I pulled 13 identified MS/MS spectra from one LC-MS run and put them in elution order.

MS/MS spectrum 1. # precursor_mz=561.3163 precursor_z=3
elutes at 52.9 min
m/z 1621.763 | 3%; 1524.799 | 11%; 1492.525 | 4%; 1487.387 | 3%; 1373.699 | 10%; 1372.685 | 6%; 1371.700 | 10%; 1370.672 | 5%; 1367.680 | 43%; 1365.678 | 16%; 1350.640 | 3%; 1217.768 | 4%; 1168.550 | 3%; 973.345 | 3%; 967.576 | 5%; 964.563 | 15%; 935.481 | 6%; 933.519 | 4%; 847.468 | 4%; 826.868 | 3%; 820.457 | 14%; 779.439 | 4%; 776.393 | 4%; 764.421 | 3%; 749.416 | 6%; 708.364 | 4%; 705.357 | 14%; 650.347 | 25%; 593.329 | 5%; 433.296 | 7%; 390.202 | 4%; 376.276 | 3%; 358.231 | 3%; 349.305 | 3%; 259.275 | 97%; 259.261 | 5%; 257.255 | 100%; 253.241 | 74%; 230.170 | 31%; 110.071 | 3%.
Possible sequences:
1. (tmt)-C(cam)K(tmt)DAVGC(cam)GK(tmt) (probable, 90%)
Formula: C62[13C]12H127N16[15N]3O20S2
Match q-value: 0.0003
Source protein: Calnexin (MGAL_10B072032, A0A8B6F1Q0)
Measured neutral mass: 1680.927 Da
Peaks accounted for: 376.276 is y1; 433.296 is y2; 593.329 is y3; 650.347 is y4; 749.416 is y5; 820.457 is y6; 935.481 is y7; 390.202 is b1; 933.519 is b4; 230.170 is cleaved tag

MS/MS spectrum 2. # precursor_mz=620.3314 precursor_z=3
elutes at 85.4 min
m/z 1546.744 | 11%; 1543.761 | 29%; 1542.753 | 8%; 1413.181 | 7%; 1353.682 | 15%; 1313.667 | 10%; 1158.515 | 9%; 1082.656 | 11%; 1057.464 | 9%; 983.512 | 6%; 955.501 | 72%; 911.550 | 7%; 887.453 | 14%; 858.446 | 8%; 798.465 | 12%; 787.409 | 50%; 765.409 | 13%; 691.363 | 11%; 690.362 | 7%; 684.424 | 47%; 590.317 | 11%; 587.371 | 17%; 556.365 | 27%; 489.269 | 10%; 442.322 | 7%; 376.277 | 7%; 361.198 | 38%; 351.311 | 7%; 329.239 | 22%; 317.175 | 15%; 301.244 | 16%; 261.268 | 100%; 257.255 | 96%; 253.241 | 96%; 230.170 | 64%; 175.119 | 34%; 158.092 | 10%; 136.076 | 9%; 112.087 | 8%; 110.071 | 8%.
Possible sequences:
1. (tmt)-C(cam)VTTGRPAPTVEWR (secure, 98%)
Formula: C78[13C]4H132N23[15N]O23S
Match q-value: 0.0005
Source protein: Heparan sulfate proteoglycan 2 (Perlecan) (MGAL_10B011369, A0A8B6D4G6)
Measured neutral mass: 1857.972 Da
Peaks accounted for: 175.119 is y1; 361.198 is y2; 690.362 is y5; 787.409 is y6; 858.446 is y7; 955.501 is y8; 489.269 is b2; 590.317 is b3; 691.363 is b4; 158.092 is y1-NH3; 1353.682 is y12-NH3; 887.453 is b6-NH3; 112.087 is imm(R-NH3); 230.170 is cleaved tag

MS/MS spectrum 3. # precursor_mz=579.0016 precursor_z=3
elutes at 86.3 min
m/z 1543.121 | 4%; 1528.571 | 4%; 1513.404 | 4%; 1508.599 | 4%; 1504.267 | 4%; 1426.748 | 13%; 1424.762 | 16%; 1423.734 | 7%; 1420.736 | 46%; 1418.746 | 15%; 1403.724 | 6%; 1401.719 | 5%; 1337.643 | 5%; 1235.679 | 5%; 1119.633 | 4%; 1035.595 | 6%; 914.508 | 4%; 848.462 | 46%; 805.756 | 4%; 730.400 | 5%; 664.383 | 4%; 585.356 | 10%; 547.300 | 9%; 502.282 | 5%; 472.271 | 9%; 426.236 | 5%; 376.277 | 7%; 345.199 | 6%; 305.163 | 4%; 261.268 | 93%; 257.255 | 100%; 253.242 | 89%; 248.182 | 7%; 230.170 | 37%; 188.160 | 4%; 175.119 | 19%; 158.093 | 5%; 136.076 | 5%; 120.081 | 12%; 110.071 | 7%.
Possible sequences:
1. (tmt)-DNAK(tmt)PSLQTFR (probable, 90%)
Formula: C71[13C]8H129N19[15N]2O22
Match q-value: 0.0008
Source protein: Cilia- and flagella-associated protein 77 (MGAL_10B044027, A0A8B6F8W6)
Measured neutral mass: 1733.983 Da
Peaks accounted for: 175.119 is y1; 664.383 is y5; 848.462 is y7; 345.199 is b1; 158.093 is y1-NH3; 305.163 is y2-NH3; 502.282 is a3; 120.081 is imm(F); 230.170 is cleaved tag

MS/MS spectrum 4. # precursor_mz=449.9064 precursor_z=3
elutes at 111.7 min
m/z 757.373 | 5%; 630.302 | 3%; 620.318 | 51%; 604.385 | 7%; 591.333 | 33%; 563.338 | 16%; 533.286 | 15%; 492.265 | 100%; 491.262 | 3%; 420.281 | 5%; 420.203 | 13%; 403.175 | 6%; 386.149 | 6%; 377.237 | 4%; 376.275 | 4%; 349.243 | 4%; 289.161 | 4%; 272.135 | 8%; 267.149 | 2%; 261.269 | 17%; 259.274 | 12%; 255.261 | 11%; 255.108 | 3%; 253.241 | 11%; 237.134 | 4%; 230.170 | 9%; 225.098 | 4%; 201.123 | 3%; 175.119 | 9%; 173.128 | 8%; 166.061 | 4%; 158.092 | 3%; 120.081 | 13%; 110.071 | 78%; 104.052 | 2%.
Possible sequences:
1. (tmt)-FDVHSIMNR (secure, 99%)
Formula: C56[13C]4H95N16[15N]O16S
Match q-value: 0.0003
Measured neutral mass: 1346.697 Da
Peaks accounted for: 175.119 is y1; 289.161 is y2; 420.203 is y3; 533.286 is y4; 267.149 is y4²⁺; 620.318 is y5; 757.373 is y6; 377.237 is b1; 492.265 is b2; 591.333 is b3; 158.092 is y1-NH3; 272.135 is y2-NH3; 403.175 is y3-NH3; 349.243 is a1; 563.338 is a3; 173.128 is internal SI-CO; 201.123 is internal SI; 225.098 is internal HS; 237.134 is internal VH; 104.052 is imm(M); 110.071 is imm(H); 120.081 is imm(F); 230.170 is cleaved tag

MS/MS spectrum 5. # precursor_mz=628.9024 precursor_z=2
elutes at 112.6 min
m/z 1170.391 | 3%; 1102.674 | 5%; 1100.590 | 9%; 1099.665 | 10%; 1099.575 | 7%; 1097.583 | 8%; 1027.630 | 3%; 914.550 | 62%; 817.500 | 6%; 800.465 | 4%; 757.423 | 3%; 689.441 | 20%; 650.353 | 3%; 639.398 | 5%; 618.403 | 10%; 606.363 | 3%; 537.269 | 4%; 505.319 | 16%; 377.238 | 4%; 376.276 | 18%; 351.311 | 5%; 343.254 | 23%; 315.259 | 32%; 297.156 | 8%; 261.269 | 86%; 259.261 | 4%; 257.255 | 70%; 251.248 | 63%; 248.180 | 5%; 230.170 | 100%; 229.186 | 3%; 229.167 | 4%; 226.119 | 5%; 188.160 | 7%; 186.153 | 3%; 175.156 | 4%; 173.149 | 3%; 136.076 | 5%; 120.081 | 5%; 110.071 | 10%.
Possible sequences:
1. (tmt)-LPQALEK(tmt) (secure, 99%)
Formula: C52[13C]8H103N11[15N]2O15
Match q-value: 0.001
Source protein: Splicing factor 3B subunit 2 (MGAL_10B087841, A0A8B6G4L4)
Measured neutral mass: 1255.790 Da
Peaks accounted for: 376.276 is y1; 505.319 is y2; 618.403 is y3; 689.441 is y4; 817.500 is y5; 914.550 is y6; 343.254 is b1; 639.398 is b4; 800.465 is y5-NH3; 315.259 is a1; 297.156 is internal PQA; 230.170 is cleaved tag

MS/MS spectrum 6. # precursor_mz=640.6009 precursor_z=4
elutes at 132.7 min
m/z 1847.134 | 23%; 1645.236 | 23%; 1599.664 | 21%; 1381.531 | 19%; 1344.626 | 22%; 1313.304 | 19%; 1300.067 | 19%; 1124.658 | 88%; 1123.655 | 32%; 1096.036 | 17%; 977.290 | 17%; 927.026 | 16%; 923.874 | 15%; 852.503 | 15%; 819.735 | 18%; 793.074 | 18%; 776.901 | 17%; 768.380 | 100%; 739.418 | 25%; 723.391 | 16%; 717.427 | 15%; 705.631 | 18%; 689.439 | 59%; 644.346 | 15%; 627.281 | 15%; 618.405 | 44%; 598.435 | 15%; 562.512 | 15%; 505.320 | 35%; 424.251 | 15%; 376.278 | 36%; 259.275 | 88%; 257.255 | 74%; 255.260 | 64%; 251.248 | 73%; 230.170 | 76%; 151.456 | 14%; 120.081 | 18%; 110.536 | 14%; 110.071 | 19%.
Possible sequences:
1. (tmt)-GHAASDPYTAGSLQATLALEK(tmt) (probable, 90%)
Formula: C107[13C]8H185N27[15N]2O36
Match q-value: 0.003
Source protein: Putative C1q domain containing protein MgC1q8 (MgC1q8, F0V445)
Measured neutral mass: 2558.374 Da
Peaks accounted for: 376.278 is y1; 505.320 is y2; 618.405 is y3; 689.439 is y4; 424.251 is b2; 768.380 is b6; 1344.626 is b12; 110.071 is imm(H); 230.170 is cleaved tag

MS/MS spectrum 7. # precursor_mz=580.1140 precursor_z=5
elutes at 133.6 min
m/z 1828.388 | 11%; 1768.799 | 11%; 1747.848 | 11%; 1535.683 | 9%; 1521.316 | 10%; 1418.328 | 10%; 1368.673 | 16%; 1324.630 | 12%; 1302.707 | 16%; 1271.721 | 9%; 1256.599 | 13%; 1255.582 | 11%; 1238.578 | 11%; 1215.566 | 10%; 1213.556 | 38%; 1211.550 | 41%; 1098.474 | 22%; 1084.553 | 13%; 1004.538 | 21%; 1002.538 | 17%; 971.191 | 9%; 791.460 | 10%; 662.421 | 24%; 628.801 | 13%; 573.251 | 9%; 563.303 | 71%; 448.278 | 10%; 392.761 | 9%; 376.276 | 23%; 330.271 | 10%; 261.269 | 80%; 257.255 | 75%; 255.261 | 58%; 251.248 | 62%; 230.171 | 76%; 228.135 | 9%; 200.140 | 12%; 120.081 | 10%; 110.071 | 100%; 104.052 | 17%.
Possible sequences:
1. (tmt)-AFDK(tmt)HMNLILGDC(cam)DEFRK(tmt) (probable, 90%)
Formula: C120[13C]12H209N30[15N]3O35S2
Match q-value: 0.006
Source protein: Sm protein B (MGAL_10B064385, A0A8B6BQ12)
Measured neutral mass: 2895.534 Da
Peaks accounted for: 376.276 is y1; 1255.582 is y8; 1368.673 is y9; 448.278 is b2; 563.303 is b3; 1302.707 is b7; 662.421 is y3-NH3; 791.460 is y4-NH3; 1238.578 is y8-NH3; 104.052 is imm(M); 110.071 is imm(H); 120.081 is imm(F); 230.171 is cleaved tag

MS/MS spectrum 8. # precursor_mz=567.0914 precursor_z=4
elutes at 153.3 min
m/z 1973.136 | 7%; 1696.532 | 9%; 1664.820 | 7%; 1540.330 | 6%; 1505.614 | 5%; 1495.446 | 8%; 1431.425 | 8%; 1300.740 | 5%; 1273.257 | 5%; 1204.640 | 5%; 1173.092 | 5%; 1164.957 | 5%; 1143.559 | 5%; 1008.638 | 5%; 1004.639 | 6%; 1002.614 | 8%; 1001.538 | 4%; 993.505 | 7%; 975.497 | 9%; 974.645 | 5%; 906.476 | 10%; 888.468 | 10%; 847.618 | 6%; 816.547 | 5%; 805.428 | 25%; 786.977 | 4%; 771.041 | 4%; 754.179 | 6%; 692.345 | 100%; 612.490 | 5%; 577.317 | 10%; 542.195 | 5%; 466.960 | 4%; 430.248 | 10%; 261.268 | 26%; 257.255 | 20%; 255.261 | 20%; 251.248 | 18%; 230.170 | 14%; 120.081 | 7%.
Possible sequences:
1. (tmt)-AEFDLTSLNAQLK(tmt)K(tmt) (probable, 90%)
Formula: C94[13C]12H176N21[15N]3O29
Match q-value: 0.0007
Source protein: C1q domain-containing protein (MGAL_10B068460, A0A8B6BRR3)
Measured neutral mass: 2264.336 Da
Peaks accounted for: 430.248 is b2; 577.317 is b3; 692.345 is b4; 805.428 is b5; 906.476 is b6; 993.505 is b7; 888.468 is b6-H2O; 975.497 is b7-H2O; 120.081 is imm(F); 230.170 is cleaved tag

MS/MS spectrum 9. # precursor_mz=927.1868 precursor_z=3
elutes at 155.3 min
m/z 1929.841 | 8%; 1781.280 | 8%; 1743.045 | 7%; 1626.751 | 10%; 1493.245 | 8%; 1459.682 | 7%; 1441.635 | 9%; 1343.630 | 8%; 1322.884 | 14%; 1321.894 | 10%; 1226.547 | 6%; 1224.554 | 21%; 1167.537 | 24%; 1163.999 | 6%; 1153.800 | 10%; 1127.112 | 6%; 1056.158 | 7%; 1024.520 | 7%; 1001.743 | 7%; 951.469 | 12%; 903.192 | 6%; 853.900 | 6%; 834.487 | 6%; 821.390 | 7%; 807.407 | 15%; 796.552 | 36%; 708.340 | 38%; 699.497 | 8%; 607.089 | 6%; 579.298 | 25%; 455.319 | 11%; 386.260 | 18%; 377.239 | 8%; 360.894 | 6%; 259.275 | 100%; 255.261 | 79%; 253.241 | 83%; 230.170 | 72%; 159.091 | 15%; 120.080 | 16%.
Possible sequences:
1. (tmt)-FSDEVGSTDGFSPAK(tmt)PK(tmt)PLL (secure, 99%)
Formula: C119[13C]12H206N25[15N]3O37
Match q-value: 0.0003
Measured neutral mass: 2778.539 Da
Peaks accounted for: 699.497 is y4; 796.552 is y5; 1153.800 is y6; 1321.894 is y8; 377.239 is b1; 579.298 is b3; 708.340 is b4; 807.407 is b5; 951.469 is b7; 1167.537 is b9; 1224.554 is b10; 1626.751 is b14; 120.080 is imm(F); 230.170 is cleaved tag

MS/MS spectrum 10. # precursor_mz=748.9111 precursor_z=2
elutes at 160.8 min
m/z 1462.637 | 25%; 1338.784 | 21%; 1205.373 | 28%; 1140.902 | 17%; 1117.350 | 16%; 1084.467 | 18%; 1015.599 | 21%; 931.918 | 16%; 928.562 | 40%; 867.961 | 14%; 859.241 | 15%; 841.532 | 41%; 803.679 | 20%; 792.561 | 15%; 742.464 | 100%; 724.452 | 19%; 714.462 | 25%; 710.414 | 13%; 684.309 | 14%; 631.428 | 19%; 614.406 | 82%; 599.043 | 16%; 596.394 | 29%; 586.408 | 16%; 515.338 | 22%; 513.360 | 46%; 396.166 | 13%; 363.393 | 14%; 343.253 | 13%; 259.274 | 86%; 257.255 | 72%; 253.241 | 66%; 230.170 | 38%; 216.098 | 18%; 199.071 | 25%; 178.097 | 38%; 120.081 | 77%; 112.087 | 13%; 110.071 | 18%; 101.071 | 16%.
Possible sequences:
1. (tmt)-LGLTQVSSTFQS (secure, 99%)
Formula: C63[13C]4H110N15[15N]O22
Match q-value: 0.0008
Source protein: EF-hand domain-containing protein (MGAL_10B030447, A0A8B6F888)
Measured neutral mass: 1495.808 Da
Peaks accounted for: 343.253 is b1; 513.360 is b3; 614.406 is b4; 742.464 is b5; 841.532 is b6; 928.562 is b7; 1015.599 is b8; 216.098 is y2-H2O; 596.394 is b4-H2O; 724.452 is b5-H2O; 586.408 is a4; 101.071 is imm(Q); 120.081 is imm(F); 230.170 is cleaved tag

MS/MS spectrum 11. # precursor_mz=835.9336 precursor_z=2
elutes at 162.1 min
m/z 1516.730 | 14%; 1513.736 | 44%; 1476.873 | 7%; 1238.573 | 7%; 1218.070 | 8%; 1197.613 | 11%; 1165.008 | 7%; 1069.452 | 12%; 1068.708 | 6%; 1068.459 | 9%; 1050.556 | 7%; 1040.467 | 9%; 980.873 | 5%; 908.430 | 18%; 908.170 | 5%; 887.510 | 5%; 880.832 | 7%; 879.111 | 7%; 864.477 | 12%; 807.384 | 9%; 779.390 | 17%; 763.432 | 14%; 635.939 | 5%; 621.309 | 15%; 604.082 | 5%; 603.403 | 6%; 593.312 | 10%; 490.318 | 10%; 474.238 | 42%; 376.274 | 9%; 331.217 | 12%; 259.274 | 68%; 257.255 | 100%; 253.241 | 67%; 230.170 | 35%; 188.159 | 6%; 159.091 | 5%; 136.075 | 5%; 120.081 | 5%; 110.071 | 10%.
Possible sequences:
1. (tmt)-EDFWTC(cam)LGGK(tmt) (secure, 99%)
Formula: C70[13C]8H117N15[15N]2O21S
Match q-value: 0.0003
Measured neutral mass: 1669.853 Da
Peaks accounted for: 376.274 is y1; 490.318 is y3; 603.403 is y4; 763.432 is y5; 864.477 is y6; 1050.556 is y7; 1197.613 is y8; 474.238 is b2; 621.309 is b3; 807.384 is b4; 908.430 is b5; 1068.459 is b6; 1238.573 is b8; 331.217 is a1; 593.312 is a3; 779.390 is a4; 1040.467 is a6; 120.081 is imm(F); 159.091 is imm(W); 230.170 is cleaved tag

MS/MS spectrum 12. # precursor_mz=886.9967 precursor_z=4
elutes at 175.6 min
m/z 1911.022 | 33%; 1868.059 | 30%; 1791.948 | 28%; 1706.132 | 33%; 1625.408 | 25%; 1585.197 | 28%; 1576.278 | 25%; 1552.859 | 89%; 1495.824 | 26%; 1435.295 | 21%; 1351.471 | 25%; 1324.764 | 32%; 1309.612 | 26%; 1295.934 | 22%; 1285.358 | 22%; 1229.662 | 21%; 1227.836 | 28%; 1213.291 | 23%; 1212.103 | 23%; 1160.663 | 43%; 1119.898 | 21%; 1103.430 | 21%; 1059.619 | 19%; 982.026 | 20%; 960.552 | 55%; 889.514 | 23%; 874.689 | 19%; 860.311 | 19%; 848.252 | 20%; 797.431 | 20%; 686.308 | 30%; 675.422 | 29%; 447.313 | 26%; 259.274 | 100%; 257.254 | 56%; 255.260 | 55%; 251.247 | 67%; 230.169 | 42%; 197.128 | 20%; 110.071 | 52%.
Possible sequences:
1. (tmt)-K(tmt)YEQGFILDPVVMAPTHTVADVVEAK(tmt) (probable, 90%)
Formula: C154[13C]12H265N34[15N]3O45S
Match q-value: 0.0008
Source protein: IMP dehydrogenase (MGAL_10B076411, A0A8B6CTM6)
Measured neutral mass: 3543.958 Da
Peaks accounted for: 447.313 is y2; 675.422 is y4; 889.514 is y6; 960.552 is y7; 1059.619 is y8; 1160.663 is y9; 1495.824 is y12; 1324.764 is b7; 1552.859 is b9; 110.071 is imm(H); 230.169 is cleaved tag

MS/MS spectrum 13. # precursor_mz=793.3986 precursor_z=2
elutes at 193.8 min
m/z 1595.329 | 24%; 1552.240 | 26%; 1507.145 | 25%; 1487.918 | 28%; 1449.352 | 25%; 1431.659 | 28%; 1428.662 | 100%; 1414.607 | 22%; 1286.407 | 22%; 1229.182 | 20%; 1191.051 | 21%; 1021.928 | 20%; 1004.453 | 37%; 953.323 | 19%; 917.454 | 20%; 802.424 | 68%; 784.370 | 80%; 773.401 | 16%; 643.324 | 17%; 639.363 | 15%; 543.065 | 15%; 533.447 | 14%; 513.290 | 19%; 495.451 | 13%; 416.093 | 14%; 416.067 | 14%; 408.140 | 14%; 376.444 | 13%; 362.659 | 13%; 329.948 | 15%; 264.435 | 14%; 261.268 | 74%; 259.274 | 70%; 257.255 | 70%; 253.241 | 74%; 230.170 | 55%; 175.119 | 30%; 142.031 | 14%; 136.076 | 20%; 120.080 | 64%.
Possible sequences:
1. (tmt)-FYEDYGLFFR (secure, 99%)
Formula: C76[13C]4H105N14[15N]O19
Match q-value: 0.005
Measured neutral mass: 1584.783 Da
Peaks accounted for: 175.119 is y1; 639.363 is y5; 802.424 is y6; 917.454 is y7; 784.370 is b4; 1004.453 is b6; 408.140 is internal YED; 120.080 is imm(F); 136.076 is imm(Y); 230.170 is cleaved tag

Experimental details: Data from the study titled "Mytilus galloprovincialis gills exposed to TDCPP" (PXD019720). The specimen is from Mytilus galloprovincialis. Recorded for this sample: run type: fraction series; material: gills; mixed conditions: control, solvent control (acetone) and TDCPP 10 µg/L at 7 and 28 days; extract: high pH reversed-phase peptide fraction; fraction: fraction 6. The protease used was trypsin. Instrument = LTQ Orbitrap Elite.